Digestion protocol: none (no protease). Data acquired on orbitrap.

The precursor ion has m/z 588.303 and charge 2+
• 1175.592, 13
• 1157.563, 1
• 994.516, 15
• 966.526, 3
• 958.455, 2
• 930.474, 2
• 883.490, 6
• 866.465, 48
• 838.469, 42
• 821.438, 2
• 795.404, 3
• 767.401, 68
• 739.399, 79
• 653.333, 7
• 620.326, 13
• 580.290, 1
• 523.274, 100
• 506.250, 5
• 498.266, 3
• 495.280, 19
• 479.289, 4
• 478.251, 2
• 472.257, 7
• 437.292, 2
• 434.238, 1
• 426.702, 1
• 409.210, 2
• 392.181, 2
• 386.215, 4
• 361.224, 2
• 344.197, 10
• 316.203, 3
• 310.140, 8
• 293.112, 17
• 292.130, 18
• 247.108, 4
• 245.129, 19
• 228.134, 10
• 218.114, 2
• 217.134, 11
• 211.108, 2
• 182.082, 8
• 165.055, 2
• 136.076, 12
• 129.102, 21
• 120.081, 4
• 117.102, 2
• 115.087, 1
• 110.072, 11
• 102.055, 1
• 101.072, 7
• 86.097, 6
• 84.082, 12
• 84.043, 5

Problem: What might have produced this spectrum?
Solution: RATGHPFVQY (prob. 99%)

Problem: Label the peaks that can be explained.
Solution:
m/z 84.043: Q-NH3 immonium
m/z 101.072: Q immonium
m/z 110.072: H immonium
m/z 120.081: F immonium
m/z 136.076: Y immonium
m/z 182.082: y1
m/z 217.134: internal PF-CO
m/z 228.134: internal VQ
m/z 245.129: internal PF
m/z 292.130: y2-H2O
m/z 293.112: y2-NH3
m/z 310.140: y2
m/z 344.197: internal PFV
m/z 386.215: b4
m/z 392.181: y3-NH3
m/z 409.210: y3
m/z 472.257: internal PFVQ
m/z 495.280: a5
m/z 506.250: b5-NH3
m/z 523.274: b5
m/z 620.326: b6
m/z 653.333: y5
m/z 739.399: a7
m/z 767.401: b7
m/z 838.469: a8
m/z 866.465: b8
m/z 966.526: a9
m/z 994.516: b9
m/z 1175.592: p

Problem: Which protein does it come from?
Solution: Mucosa-associated lymphoid tissue lymphoma translocation protein 1 (MALT1, Q9UDY8), residues 149 to 158.

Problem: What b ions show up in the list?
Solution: b4, b5, b6, b7, b8 and b9.

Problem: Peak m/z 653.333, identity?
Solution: It is y5 at m/z 653.333: the last 5 residues (PFVQY), charge 1+.

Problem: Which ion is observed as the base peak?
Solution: You are looking at b5 at m/z 523.274, which corresponds to the first 5 residues (RATGH), charge 1+.